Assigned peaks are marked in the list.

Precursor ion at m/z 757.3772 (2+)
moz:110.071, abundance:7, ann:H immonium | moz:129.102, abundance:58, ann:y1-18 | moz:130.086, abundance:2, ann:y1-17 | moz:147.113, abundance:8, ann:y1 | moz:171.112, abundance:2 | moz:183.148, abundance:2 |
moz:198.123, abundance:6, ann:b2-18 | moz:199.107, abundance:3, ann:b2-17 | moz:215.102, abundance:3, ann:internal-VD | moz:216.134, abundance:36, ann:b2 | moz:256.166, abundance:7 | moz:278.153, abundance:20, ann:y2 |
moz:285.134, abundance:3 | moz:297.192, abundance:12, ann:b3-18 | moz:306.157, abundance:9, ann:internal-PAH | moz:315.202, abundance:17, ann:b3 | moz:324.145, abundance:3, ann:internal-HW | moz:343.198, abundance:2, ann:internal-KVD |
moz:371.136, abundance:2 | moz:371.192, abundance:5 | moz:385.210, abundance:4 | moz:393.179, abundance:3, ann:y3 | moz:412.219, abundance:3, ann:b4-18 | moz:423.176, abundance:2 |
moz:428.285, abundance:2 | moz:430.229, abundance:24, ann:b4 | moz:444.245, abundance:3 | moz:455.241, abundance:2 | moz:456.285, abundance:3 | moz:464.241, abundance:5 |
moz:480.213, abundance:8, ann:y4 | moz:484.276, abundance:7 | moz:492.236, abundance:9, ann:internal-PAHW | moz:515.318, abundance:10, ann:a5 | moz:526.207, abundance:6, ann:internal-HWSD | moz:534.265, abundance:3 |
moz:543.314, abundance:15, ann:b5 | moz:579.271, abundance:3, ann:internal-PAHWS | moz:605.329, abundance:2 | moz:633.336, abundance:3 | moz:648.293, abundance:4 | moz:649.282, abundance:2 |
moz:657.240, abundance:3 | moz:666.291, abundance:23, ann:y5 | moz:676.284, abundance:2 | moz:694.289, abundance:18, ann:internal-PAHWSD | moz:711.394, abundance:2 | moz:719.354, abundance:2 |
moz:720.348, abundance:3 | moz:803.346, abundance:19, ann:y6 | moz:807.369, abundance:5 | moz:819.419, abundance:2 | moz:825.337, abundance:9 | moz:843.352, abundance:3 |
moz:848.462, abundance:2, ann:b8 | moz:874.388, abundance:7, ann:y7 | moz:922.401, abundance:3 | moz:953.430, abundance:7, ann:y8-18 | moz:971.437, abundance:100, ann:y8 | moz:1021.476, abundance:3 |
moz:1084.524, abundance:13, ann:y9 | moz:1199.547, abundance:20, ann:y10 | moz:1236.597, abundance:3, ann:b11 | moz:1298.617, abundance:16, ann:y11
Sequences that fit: {"SKVDIPAHWSDMK": "99%"}
Modifications: none; Chemical formula: C67H104N18O20S; Monoisotopic mass: 1512.7395 Da; Precursor error: +0.2 ppm; Observed mass: 1512.740 Da

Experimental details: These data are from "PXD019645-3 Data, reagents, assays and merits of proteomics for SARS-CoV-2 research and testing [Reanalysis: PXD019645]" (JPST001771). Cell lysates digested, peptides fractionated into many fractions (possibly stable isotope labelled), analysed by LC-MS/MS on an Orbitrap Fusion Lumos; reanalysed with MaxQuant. Sample conditions: material: cells. Protein digestion was performed with trypsin. The instrument used was Orbitrap Fusion Lumos.